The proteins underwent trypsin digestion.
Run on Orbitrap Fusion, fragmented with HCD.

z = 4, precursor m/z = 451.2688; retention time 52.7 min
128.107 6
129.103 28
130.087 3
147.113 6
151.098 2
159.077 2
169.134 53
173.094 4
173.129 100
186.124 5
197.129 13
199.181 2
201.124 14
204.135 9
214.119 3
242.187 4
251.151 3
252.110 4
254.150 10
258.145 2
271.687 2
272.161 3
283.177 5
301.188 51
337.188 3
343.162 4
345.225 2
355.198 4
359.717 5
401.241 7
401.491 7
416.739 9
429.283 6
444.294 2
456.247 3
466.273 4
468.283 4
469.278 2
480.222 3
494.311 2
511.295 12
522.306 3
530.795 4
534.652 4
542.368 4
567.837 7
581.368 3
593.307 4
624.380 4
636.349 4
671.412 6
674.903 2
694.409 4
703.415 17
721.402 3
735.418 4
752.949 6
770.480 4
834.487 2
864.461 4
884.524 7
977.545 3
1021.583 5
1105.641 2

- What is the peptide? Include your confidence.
  #1 SIPVGTILHNVELKPGK (0.99)

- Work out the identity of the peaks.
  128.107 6 ?
129.103 28 y1-H2O
130.087 3 y1-NH3
147.113 6 y1
151.098 2 y3^2
159.077 2 int. GT
169.134 53 int. PV-CO
173.094 4 ?
173.129 100 a2
186.124 5 y2-H2O
197.129 13 int. PV
199.181 2 ?
201.124 14 b2
204.135 9 y2
214.119 3 int. NV
242.187 4 int. LK
251.151 3 int. LH
252.110 4 int. HN
254.150 10 int. PVG
258.145 2 int. VGT
271.687 2 y5^2
272.161 3 int. GTI
283.177 5 y3-H2O
301.188 51 y3
337.188 3 ?
343.162 4 int. NVE
345.225 2 ?
355.198 4 int. PVGT
359.717 5 ?
401.241 7 y15^4
401.491 7 y15^4 iso1
416.739 9 ?
429.283 6 y4
444.294 2 ?
456.247 3 int. NVEL
466.273 4 ?
468.283 4 int. ELKP
469.278 2 y13^3
480.222 3 int. HNVE
494.311 2 ?
511.295 12 y9^2
522.306 3 ?
530.795 4 ?
534.652 4 y15^3
542.368 4 y5
567.837 7 y10^2
581.368 3 int. PVGTIL
593.307 4 ?
624.380 4 y11^2
636.349 4 ?
671.412 6 y6
674.903 2 y12^2
694.409 4 y13-H2O^2
703.415 17 y13^2
721.402 3 ?
735.418 4 ?
752.949 6 y14^2
770.480 4 y7
834.487 2 ?
864.461 4 ?
884.524 7 y8
977.545 3 ?
1021.583 5 y9
1105.641 2 ?